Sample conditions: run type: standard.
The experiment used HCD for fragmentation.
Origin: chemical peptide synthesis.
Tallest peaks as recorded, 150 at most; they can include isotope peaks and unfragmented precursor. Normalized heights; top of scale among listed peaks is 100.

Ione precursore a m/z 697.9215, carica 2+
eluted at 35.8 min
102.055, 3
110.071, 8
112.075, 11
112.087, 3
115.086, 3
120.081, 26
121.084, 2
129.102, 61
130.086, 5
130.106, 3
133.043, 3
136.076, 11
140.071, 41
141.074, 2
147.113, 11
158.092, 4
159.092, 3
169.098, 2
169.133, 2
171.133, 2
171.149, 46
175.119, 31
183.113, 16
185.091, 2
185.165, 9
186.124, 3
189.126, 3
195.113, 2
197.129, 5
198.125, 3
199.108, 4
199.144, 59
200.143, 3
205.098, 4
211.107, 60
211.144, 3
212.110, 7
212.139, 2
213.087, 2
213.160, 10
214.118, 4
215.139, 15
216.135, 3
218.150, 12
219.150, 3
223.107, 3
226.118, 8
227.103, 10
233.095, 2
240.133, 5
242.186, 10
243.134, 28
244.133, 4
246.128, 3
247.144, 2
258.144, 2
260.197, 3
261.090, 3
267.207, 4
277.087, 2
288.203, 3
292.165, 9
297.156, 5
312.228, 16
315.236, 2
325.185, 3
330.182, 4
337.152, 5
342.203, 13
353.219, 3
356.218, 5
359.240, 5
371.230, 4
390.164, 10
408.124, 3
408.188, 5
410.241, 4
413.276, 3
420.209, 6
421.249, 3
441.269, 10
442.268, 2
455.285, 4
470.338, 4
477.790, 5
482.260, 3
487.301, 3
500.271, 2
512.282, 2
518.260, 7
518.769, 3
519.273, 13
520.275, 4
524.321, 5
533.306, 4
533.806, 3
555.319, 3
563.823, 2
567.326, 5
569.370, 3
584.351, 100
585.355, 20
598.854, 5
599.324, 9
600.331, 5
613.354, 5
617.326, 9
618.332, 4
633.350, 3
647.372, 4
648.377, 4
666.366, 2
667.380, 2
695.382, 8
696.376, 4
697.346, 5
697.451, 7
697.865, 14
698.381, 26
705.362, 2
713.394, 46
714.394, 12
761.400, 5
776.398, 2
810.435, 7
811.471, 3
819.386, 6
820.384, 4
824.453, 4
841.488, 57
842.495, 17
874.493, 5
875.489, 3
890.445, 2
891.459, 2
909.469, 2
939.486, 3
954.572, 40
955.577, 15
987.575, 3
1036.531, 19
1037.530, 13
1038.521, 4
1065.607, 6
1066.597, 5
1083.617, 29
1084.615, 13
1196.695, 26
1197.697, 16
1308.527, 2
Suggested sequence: VVLELKEPQALR - 0.99
Modified residues: none | Calculated monoisotopic mass: 1393.8293 Da | Precursor error: -0.6 ppm | Precursor neutral mass: 1393.828 Da | Order not shown by the fragments: none
Fragment annotation:
* 584.351 = y5
* 199.144 = b2
* 841.488 = y7
* 713.394 = y6
* 171.149 = a2
* 954.572 = y8
* 175.119 = y1
* 1083.617 = y9
* 243.134 = internal LE
* 1196.695 = y10
* 585.355 = y5+i
* 842.495 = y7+i
* 1197.697 = y10+i
* 312.228 = b3
* 955.577 = y8+i
* 215.139 = internal LE-CO
* 342.203 = internal VLE
* 1084.615 = y9+i
* 714.394 = y6+i
* 227.103 = internal EP
* 242.186 = internal LK
* 441.269 = b4
* 213.160 = internal VL
* 185.165 = internal VL-CO
* 226.118 = internal PQ
* 695.382 = y6-H2O
* 1065.607 = y9-H2O
* 356.218 = internal LEL
* 297.156 = internal PQA
* 240.133 = internal KE-H2O
* 359.240 = y3
* 598.854 = y10^2
* 477.790 = y8^2
* 567.326 = y5-NH3
* 1066.597 = y9-NH3
* 199.108 = internal EP-CO
* 371.230 = internal ELK
* 158.092 = y1-NH3
* 410.241 = internal PQAL
* 533.306 = y9-H2O^2
* 455.285 = internal VLEL
* 421.249 = y7^2
* 288.203 = y2
* 112.087 = imm(R-NH3)
* 353.219 = internal ELK-H2O
* 413.276 = a4
* 102.055 = imm(E)
* 198.125 = internal PQ-CO
* 533.806 = y9-H2O^2+i
* 487.301 = y4
* 442.268 = b4+i
* 500.271 = internal ELKE
* 258.144 = internal KE